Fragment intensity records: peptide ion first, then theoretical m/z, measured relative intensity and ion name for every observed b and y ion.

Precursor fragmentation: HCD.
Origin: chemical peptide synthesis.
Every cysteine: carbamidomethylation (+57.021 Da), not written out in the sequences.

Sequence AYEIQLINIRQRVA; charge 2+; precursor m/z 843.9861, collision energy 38
(235.108 1.00) b2
(345.224 0.06) y3
(364.150 0.90) b3
(473.283 0.13) y4
(477.234 0.21) b4
(605.293 0.10) b5
(605.873 0.06) y10^2+
(662.415 0.44) y11^2+
(718.377 0.12) b6
(726.936 0.08) y12^2+
(749.928 0.21) b12^2+
(808.468 0.54) y13^2+
(856.511 0.08) y7
(969.595 0.10) y8
(1082.679 0.13) y9
(1210.738 0.11) y10

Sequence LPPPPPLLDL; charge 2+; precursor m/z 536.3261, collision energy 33
(132.102 0.56) y1
(211.144 0.20) b2
(247.129 0.85) y2
(308.197 0.17) b3
(405.250 0.44) b4
(502.302 1.00) b5
(599.355 0.31) b6
(667.403 0.18) y6
(712.439 0.88) b7
(825.523 0.30) b8
(940.550 0.16) b9

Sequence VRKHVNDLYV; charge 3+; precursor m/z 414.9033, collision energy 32
(118.086 0.91) y1
(256.177 0.09) b2
(281.150 0.09) y2
(310.703 0.07) b5^2+
(367.725 0.16) b6^2+
(384.272 0.05) b3
(425.238 1.00) b7^2+
(481.780 0.49) b8^2+
(521.331 0.12) b4
(563.312 0.07) b9^2+
(620.399 0.07) b5
(734.442 0.11) b6
(849.469 0.28) b7
(962.553 0.05) b8

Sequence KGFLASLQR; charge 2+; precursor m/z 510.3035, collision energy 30
(175.119 0.14) y1
(186.124 0.09) b2
(303.178 0.03) y2
(333.192 0.09) b3
(416.262 0.05) y3
(446.276 0.11) b4
(503.294 0.26) y4
(517.313 0.07) b5
(574.331 0.60) y5
(604.345 0.02) b6
(687.415 0.41) y6
(717.429 0.02) b7
(834.483 0.34) y7
(845.488 0.02) b8
(891.505 1.00) y8

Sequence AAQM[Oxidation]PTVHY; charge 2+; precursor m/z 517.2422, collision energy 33
(136.074 0.09) Imm-Y
(143.081 0.25) b2
(182.081 0.07) y1
(271.140 0.36) b3
(308.658 0.15) y5^2+
(319.140 0.68) y2
(382.176 0.03) y6^2+
(418.175 0.06) b4
(418.208 0.08) y3
(426.705 0.02) b8^2+
(446.205 0.06) y7^2+
(481.724 0.03) y8^2+
(519.256 0.09) y4
(616.309 1.00) y5
(715.344 0.02) b7
(763.344 0.27) y6
(891.403 0.04) y7
(962.440 0.01) y8

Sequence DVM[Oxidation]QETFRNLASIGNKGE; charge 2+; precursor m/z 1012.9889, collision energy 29
(215.103 0.14) b2
(333.177 0.79) y3
(362.138 0.21) b3
(447.220 0.29) y4
(490.197 0.07) b4
(504.241 1.00) y5
(569.253 0.07) b9^2+
(617.325 0.36) y6
(619.239 0.07) b5
(661.314 0.14) b11^2+
(704.357 0.57) y7
(775.394 0.21) y8
(832.424 0.07) y15^2+
(905.941 0.14) y16^2+
(939.462 0.21) b17^2+
(955.475 0.14) y17^2+
(1023.456 0.07) b8
(1137.499 0.07) b9
(1158.623 0.14) y11
(1250.583 0.14) b10
(1321.620 0.29) b11
(1408.653 0.14) b12
(1521.737 0.14) b13

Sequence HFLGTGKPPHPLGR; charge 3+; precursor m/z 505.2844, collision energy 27
(175.119 0.03) y1
(285.135 0.67) b2
(290.172 0.12) y5^2+
(338.698 0.07) y6^2+
(387.224 0.79) y7^2+
(398.219 0.14) b3
(419.732 0.13) b8^2+
(442.277 0.31) y4
(479.783 0.07) y9^2+
(530.307 0.05) y10^2+
(536.788 0.14) b10^2+
(558.817 0.39) y11^2+
(579.336 0.04) y5
(613.309 0.11) b6
(615.359 1.00) y12^2+
(676.389 0.29) y6
(688.893 0.51) y13^2+
(741.404 0.21) b7
(773.442 0.80) y7
(935.510 0.04) b9

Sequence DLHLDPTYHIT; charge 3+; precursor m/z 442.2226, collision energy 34
(120.066 0.27) y1
(229.118 0.06) b2
(233.150 0.07) y2
(297.648 0.08) b5^2+
(346.174 0.02) b6^2+
(366.177 1.00) b3
(370.208 0.21) y3
(396.698 0.01) b7^2+
(423.703 0.13) y7^2+
(479.261 0.21) b4
(533.272 0.20) y4
(594.288 0.67) b5
(634.320 0.07) y5
(691.341 0.04) b6
(731.372 0.03) y6
(846.399 0.01) y7